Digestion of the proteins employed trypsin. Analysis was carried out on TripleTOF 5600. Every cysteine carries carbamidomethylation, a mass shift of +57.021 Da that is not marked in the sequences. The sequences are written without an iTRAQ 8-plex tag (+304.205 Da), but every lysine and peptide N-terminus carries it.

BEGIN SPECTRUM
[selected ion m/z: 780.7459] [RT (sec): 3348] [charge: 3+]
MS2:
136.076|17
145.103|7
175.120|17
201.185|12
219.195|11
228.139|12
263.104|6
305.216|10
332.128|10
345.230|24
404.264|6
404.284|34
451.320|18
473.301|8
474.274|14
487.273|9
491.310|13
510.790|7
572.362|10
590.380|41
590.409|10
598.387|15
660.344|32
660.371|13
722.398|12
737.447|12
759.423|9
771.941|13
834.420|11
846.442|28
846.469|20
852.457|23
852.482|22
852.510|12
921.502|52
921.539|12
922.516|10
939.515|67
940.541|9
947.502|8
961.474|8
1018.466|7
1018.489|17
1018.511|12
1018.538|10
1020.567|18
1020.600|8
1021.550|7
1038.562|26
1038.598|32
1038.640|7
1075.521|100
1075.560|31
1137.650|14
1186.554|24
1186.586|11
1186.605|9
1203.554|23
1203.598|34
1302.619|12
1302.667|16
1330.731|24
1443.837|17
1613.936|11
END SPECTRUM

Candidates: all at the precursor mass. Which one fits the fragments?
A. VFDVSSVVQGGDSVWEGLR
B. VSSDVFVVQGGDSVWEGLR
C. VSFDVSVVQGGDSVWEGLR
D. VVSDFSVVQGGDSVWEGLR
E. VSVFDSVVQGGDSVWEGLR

VSVFDSVVQGGDSVWEGLR, candidate E.

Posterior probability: 99%
Peak annotations: 175.12 is y1, 263.10 is int FD, 305.22 is whole tag, 345.23 is y3, 404.28 is b1, 473.30 is b2-18, 474.27 is y4, 491.31 is b2, 572.36 is b3-18, 590.38 is b3, 660.34 is y5, 737.45 is b4, 759.42 is y6, 846.44 is y7, 852.48 is b5, 921.50 is b6-18, 939.52 is b6, 961.47 is y8, 1018.49 is y9, 1020.57 is b7-18, 1038.56 is b7, 1075.52 is y10, 1137.65 is b8, 1186.55 is y11-17, 1203.55 is y11, 1302.67 is y12